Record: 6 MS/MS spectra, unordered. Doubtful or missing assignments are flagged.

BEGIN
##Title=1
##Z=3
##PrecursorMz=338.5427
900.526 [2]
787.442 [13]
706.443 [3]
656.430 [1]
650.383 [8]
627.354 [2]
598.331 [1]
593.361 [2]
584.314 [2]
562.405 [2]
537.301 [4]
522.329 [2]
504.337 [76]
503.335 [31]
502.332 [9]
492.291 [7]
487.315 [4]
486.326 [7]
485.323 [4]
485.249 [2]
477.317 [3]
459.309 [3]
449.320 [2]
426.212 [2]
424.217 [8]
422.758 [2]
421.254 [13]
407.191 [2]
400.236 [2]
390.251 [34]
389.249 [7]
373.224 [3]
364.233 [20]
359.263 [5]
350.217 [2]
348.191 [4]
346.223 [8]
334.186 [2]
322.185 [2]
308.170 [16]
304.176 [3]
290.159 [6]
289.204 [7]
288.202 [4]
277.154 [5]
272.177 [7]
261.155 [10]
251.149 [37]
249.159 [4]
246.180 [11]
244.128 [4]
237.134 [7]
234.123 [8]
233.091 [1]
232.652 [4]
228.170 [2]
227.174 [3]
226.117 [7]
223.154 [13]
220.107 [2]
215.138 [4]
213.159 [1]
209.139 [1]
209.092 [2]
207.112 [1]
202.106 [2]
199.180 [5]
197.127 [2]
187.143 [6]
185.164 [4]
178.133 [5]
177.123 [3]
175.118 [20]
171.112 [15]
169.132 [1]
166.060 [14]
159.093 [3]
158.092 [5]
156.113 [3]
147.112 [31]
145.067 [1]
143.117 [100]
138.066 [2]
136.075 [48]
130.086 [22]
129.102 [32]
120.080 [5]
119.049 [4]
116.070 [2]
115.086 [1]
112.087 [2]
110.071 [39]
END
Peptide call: LIHIDFKK, favoured, 75%; alternatively none of these, outside chance, 25%
Fragment matches:
| m/z | ion |
|---|---|
| 147.112 | y1 |
| 537.301 | y4 |
| 650.383 | y5 |
| 787.442 | y6 |
| 900.526 | y7 |
| 227.174 | b2 |
| 364.233 | b3 |
| 477.317 | b4 |
| 129.102 | y1-H2O |
| 130.086 | y1-NH3 |
| 346.223 | b3-H2O |
| 459.309 | b4-H2O |
| 199.180 | a2 |
| 449.320 | a4 |
| 110.071 | H immonium |
| 120.080 | F immonium |

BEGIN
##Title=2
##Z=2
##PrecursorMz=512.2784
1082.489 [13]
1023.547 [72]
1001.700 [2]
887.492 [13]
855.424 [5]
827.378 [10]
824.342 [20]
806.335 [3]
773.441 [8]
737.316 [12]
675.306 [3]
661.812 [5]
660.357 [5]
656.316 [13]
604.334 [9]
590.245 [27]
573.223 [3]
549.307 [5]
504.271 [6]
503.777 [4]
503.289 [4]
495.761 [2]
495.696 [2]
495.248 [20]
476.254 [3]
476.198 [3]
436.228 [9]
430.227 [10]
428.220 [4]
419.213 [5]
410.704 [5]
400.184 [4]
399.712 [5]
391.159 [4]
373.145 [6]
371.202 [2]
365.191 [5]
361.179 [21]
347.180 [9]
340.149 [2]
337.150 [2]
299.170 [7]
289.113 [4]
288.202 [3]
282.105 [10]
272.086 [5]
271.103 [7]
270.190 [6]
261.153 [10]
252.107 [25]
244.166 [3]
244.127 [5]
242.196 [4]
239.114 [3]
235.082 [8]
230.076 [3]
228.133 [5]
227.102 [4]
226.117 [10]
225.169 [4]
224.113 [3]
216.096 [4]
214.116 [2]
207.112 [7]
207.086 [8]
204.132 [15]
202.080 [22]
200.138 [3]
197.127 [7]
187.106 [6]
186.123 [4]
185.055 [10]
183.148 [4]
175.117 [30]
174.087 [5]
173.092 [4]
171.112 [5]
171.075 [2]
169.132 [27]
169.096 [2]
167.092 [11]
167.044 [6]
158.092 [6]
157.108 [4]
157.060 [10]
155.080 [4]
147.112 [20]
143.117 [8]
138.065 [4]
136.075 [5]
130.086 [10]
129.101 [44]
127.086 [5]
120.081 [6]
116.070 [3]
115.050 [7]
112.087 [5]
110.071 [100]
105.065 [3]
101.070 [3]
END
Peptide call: no peptide assigned

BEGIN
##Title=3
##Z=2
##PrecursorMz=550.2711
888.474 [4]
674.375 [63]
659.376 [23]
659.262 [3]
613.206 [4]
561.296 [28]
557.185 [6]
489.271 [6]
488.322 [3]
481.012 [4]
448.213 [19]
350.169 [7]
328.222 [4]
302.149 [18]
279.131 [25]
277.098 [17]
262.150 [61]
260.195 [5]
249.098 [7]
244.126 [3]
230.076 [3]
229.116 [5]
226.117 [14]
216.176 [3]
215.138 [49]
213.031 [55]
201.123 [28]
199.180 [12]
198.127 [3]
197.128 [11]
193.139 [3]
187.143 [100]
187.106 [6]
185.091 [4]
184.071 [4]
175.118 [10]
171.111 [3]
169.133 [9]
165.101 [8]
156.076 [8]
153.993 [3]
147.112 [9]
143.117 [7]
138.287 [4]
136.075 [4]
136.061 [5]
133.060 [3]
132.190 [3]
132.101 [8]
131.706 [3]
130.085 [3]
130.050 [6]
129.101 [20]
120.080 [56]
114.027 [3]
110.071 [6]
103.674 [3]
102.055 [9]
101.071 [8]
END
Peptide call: not identified

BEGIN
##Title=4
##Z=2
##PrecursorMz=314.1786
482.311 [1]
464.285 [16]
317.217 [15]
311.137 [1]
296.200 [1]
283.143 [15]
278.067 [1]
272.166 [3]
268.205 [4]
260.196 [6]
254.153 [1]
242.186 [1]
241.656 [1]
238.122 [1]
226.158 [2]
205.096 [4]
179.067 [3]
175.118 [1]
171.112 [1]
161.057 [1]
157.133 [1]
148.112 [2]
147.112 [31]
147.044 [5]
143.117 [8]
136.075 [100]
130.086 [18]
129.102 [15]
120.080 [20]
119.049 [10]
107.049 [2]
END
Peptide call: no confident match

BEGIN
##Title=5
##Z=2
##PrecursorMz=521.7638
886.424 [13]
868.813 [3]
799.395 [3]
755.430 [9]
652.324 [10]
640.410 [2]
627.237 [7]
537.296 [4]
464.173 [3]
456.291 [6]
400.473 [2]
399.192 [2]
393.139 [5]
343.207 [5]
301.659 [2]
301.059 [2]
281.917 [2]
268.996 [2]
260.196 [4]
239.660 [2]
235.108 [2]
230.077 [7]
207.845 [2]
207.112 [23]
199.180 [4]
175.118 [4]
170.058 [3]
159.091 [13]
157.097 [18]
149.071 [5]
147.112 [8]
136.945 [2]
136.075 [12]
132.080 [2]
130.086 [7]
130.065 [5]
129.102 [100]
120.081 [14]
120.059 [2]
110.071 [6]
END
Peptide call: no confident match

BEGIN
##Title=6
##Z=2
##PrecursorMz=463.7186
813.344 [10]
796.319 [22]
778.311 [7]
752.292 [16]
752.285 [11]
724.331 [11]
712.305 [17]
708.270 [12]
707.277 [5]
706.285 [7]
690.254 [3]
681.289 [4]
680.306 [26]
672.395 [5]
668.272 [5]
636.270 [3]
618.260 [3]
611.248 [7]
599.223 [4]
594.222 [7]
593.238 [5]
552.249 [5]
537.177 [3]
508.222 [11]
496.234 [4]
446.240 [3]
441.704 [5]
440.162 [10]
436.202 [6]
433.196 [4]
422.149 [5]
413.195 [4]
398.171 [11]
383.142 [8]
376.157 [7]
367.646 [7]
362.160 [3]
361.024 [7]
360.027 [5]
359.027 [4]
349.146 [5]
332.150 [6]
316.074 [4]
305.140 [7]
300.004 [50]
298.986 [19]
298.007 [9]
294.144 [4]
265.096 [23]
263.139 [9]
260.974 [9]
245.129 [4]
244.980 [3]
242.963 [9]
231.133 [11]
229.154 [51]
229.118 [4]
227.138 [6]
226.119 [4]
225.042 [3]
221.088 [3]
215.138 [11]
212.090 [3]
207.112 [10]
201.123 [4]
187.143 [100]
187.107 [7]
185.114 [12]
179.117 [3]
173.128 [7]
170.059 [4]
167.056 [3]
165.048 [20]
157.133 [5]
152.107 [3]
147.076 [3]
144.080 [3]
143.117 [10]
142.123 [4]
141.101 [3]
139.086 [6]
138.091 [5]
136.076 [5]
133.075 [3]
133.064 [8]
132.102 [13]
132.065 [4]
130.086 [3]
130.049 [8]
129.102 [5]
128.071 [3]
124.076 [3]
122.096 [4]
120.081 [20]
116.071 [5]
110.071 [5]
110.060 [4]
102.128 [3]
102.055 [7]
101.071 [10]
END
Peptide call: no peptide assigned

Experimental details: Sampled organism(s): Saccharomycopsis capsularis. For digestion, trypsin was used. The mass spectrometer was Q Exactive. Multiply charged fragments may be listed at their singly charged m/z, since the data were charge-deconvoluted.